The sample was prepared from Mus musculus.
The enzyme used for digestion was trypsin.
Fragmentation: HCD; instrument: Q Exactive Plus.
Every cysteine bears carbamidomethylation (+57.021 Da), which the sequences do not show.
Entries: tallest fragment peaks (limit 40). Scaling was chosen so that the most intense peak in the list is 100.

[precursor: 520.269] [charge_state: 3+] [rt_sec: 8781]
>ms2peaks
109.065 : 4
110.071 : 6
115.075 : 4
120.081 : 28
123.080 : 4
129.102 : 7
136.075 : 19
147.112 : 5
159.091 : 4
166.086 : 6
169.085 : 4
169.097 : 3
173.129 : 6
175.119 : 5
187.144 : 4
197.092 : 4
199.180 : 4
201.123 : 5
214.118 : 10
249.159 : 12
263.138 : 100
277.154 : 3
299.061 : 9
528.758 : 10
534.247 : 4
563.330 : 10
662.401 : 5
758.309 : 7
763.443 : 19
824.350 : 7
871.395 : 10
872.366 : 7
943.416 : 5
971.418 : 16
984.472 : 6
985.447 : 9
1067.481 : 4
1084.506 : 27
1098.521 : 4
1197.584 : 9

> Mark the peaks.
166.086 y1, 263.138 y2, 214.118 b2, 824.350 b7, 971.418 b8, 1084.506 b9, 1197.584 b10, 197.092 b2-17, 1067.481 b9-17, 534.247 b9-17^2, 110.071 Imm-H, 120.081 Imm-F

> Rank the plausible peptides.
#1 VNSEQEHFLIVPF	firm

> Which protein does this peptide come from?
Alpha-adducin (Add1, Q9QYC0), residues 173 to 185.

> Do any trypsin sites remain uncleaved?
No.

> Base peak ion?
The m/z 263.138 peak is y2, meaning the last 2 residues (PF), charge 1+.